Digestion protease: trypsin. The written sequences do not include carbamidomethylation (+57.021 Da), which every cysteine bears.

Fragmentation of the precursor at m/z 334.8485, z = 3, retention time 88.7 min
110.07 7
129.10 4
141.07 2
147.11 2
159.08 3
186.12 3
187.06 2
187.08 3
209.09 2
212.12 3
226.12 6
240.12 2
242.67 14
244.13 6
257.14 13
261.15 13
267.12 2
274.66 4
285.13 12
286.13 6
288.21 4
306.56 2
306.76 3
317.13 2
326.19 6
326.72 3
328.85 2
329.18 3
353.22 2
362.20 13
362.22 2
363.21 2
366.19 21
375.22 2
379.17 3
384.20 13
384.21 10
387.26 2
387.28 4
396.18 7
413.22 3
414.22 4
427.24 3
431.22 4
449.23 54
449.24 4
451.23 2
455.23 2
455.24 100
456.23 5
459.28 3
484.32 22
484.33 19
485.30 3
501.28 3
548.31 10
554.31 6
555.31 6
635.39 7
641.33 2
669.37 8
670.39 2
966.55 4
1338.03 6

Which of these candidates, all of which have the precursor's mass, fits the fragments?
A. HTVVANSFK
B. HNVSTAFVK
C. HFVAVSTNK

C, that is, HFVAVSTNK.

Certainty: confident
What each peak is: H immonium (110.07) | y1-H2O (129.10) | y1 (147.11) | y2-NH3 (244.13) | a2 (257.14) | y2 (261.15) | b2-H2O (267.12) | y5++ (274.66) | b2 (285.13) | p-H2O+++ (328.85) | p-NH3+++ (329.18) | y3 (362.20) | y3 isotope (363.21) | b3-H2O (366.19) | b3 (384.20) | a4 (427.24) | y4-H2O (431.22) | y4 (449.23) | b4 (455.24) | y5 (548.31) | b5 (554.31) | b6 (641.33)